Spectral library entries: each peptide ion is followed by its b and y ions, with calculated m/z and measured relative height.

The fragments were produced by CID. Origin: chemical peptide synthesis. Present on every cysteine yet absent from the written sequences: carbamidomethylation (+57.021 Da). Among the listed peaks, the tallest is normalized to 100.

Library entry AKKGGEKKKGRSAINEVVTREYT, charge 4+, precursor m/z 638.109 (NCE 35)
191.111 1 b6^3
200.139 2 b2
233.810 1 b7^3
276.508 1 b8^3
283.129 1 y2
286.164 1 b6^2
319.206 1 b9^3
328.234 1 b3
335.164 1 y5^2
338.214 1 b10^3
350.211 1 b7^2
384.698 2 y6^2
385.256 2 b4
390.247 1 b11^3
412.171 1 y3
414.259 3 b8^2
419.258 1 b12^3
434.232 1 y7^2
442.277 1 b5
442.937 1 b13^3
478.306 2 b9^2
480.632 1 b14^3
506.817 1 b10^2
518.646 7 b15^3
532.278 1 y14^3
555.775 4 y9^2
561.660 37 b16^3
568.273 5 y4
571.320 8 b6
594.683 58 b17^3
612.317 2 y10^2
617.674 3 y16^3
627.706 10 b18^3
660.373 15 y17^3
661.388 2 b19^3
669.320 21 y5
691.352 1 y12^2
699.415 5 b7
720.444 5 b14^2
722.394 2 y19^3
741.401 32 y20^3
756.436 9 b21^3
768.389 41 y6
769.402 15 y13^2
777.465 7 b15^2
784.099 100 y21^3
797.913 5 y14^2
810.791 22 b22^3
827.510 2 b8
841.987 33 b16^2
861.960 12 y15^2
867.457 9 y7
891.521 18 b17^2
926.008 3 y16^2
941.055 1 b18^2
955.605 1 b9
990.055 1 y17^2
991.579 1 b19^2
996.500 1 y8
1012.626 1 b10
1054.577 1 y18^2
1069.630 1 b20^2
1110.543 1 y9
1111.598 1 y20^2
1294.664 1 y11
1381.696 1 y12

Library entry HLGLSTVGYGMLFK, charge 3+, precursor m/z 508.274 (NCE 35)
147.113 4 y1
204.136 1 y3^2
211.132 2 b4^2
251.150 2 b2
269.657 1 y4^2
294.181 16 y2
298.167 2 y5^2
305.171 2 b6^2
308.172 1 b3
354.706 50 b7^2
379.699 15 y6^2
383.216 54 b8^2
407.265 7 y3
408.210 48 y7^2
421.256 7 b4
457.744 22 y8^2
464.748 46 b9^2
493.259 24 b10^2
508.268 1 y9^2
508.288 1 b5
538.306 7 y4
558.779 2 b11^2
595.327 41 y5
608.326 2 y11^2
609.336 41 b6
688.855 34 b13^2
693.378 3 y13^2
708.404 18 b7
758.391 31 y6
765.425 18 b8
815.412 100 y7
914.480 2 y8
928.489 1 b9
1015.528 1 y9
1116.551 1 b11
1229.635 1 b12

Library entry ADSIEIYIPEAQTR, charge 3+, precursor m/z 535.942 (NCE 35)
175.119 1 y1
187.071 4 b2
274.103 2 b3
276.167 3 y2
387.187 7 b4
404.225 5 y3
407.725 23 y7^2
475.262 11 y4
489.256 32 y8^2
516.230 10 b5
545.798 9 y9^2
604.305 7 y5
610.320 23 y10^2
629.314 24 b6
666.862 8 y11^2
701.358 100 y6
710.378 23 y12^2
767.891 1 y13^2
792.377 64 b7
814.442 3 y7
905.461 67 b8
977.505 1 y8
1090.589 1 y9
1131.557 1 b10
1202.594 1 b11

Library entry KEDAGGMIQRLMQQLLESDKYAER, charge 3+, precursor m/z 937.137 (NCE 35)
304.162 2 y2
345.150 2 b7^2
373.172 5 b3
375.199 3 y3
391.196 1 y6^2
444.209 2 b4
465.721 5 b9^2
499.233 6 y8^2
501.230 5 b5
538.262 12 y4
558.252 8 b6
600.314 5 b11^2
612.317 3 y10^2
666.357 69 y5
676.346 9 y11^2
689.292 9 b7
740.376 8 y12^2
781.384 21 y6
793.893 32 b14^2
802.376 100 b8
850.435 45 b15^2
862.438 25 y14^2
868.416 49 y7
906.977 71 b16^2
930.435 1 b9
940.488 2 y15^2
971.498 23 b17^2
997.458 57 y8
1004.518 37 y16^2
1015.014 18 b18^2
1061.060 12 y17^2
1072.527 40 b19^2
1086.536 14 b10
1110.543 44 y9
1126.580 27 y18^2
1136.575 14 b20^2
1155.091 23 y19^2
1183.601 48 y20^2
1199.620 17 b11
1218.107 8 b21^2
1219.120 76 y21^2
1223.627 17 y10
1253.625 9 b22^2
1276.633 65 y22^2
1318.146 26 b23^2
1330.661 13 b12
1341.155 29 y23^2
1351.685 9 y11
1458.719 4 b13
1479.744 2 y12
1586.778 3 b14
1610.784 2 y13
1699.862 6 b15
1723.868 1 y14
1812.946 1 b16

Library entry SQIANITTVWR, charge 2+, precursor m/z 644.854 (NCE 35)
216.098 25 b2
329.182 21 b3
361.198 47 y2
388.227 2 y6^2
400.219 12 b4
445.248 1 y7^2
460.267 22 y3
514.262 9 b5
537.309 9 y9^2
561.314 46 y4
601.338 3 y10^2
627.346 62 b6
662.362 100 y5
728.394 18 b7
775.446 26 y6
829.441 10 b8
889.489 52 y7
928.510 23 b9
960.526 75 y8
1073.610 61 y9
1114.589 12 b10
1201.669 1 y10

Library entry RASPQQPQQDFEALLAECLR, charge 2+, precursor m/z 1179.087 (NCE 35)
412.230 1 b4
448.234 11 y3
540.289 6 b5
568.776 2 b10^2
577.276 3 y4
642.310 1 b11^2
648.313 4 y5
668.347 9 b6
706.831 1 b12^2
742.350 3 b13^2
761.397 5 y6
765.400 2 b7
796.891 1 y13^2
845.417 1 y14^2
855.434 1 b15^2
874.482 6 y7
890.952 4 b16^2
893.459 6 b8
909.446 2 y15^2
945.519 30 y8
955.474 1 b17^2
1021.517 9 b9
1035.489 3 b18^2
1065.518 2 y18^2
1074.561 4 y9
1101.036 2 y19^2
1136.544 100 b10
1221.630 93 y10
1283.613 4 b11
1336.657 6 y11
1412.655 20 b12
1464.715 3 y12
1483.692 4 b13
1592.774 1 y13
1596.776 10 b14
1689.827 11 y14
1709.861 6 b15
1780.898 4 b16
1909.940 7 b17
1945.944 1 y16

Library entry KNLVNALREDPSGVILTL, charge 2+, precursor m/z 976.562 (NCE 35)
346.234 1 y3
356.229 1 b3
455.298 3 b4
459.318 1 y4
558.386 1 y5
569.341 2 b5
577.320 2 b10^2
600.335 1 y11^2
615.408 1 y6
640.378 2 b6
669.362 3 b12^2
692.396 1 y13^2
697.873 5 b13^2
702.440 1 y7
747.407 40 b14^2
749.417 1 y14^2
753.462 3 b7
799.492 38 y8
803.949 78 b15^2
855.493 2 y16^2
860.491 100 b16^2
909.563 4 b8
911.015 75 b17^2
914.519 2 y9
1038.605 5 b9
1043.562 1 y10
1153.632 77 b10
1199.663 4 y11
1250.685 1 b11
1312.747 2 y12
1337.717 2 b12
1383.784 3 y13
1394.739 2 b13
1493.807 8 b14
1497.827 4 y14
1596.896 1 y15
1606.891 3 b15
1709.980 1 y16
1719.975 1 b16
1824.023 1 y17

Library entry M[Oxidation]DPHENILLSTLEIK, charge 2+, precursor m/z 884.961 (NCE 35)
260.197 1 y2
263.070 1 b2
360.122 1 b3
389.239 1 y3
402.247 1 y7^2
427.179 1 b7^2
483.721 1 b8^2
497.181 1 b4
502.324 1 y4
515.331 1 y9^2
540.263 2 b9^2
572.353 1 y10^2
603.371 4 y5
626.224 4 b5
636.874 1 y11^2
690.403 10 y6
705.404 5 y12^2
740.267 4 b6
753.930 100 y13^2
755.366 6 b13^2
803.487 9 y7
811.443 3 y14^2
811.908 3 b14^2
853.351 24 b7
916.571 9 y8
966.435 5 b8
1029.655 4 y9
1079.519 5 b9
1143.698 8 y10
1166.551 2 b10
1267.599 1 b11
1272.741 7 y11
1380.683 1 b12
1409.800 1 y12
1506.853 1 y13
1509.725 2 b13
1621.880 1 y14
1622.809 3 b14